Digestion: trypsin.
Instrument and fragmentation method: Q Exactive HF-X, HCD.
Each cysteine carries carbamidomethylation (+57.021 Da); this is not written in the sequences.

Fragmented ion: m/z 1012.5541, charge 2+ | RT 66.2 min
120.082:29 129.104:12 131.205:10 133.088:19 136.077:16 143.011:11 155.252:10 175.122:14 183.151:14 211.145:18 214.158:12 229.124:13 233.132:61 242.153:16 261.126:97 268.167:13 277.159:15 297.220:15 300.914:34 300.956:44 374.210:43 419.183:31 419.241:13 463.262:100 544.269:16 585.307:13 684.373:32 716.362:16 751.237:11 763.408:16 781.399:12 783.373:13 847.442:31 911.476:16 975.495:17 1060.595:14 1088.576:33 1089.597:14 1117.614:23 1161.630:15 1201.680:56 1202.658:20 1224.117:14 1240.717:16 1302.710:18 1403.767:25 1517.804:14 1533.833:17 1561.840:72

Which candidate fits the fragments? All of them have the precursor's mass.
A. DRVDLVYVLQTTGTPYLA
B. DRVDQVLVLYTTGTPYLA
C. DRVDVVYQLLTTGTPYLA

(C)

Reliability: 99%
Assignments:
mz,ion
463.262,y(4)
585.307,b(5)
684.373,b(6)
847.442,b(7)
975.495,b(8)
1088.576,b(9)
1201.680,b(10)
1302.710,b(11)
1403.767,b(12)
1561.840,b(14)
781.399,b(14) 2+
911.476,b(16) 2+
1060.595,a(9)
1533.833,a(14)
374.210,PYL internal
136.077,imm Y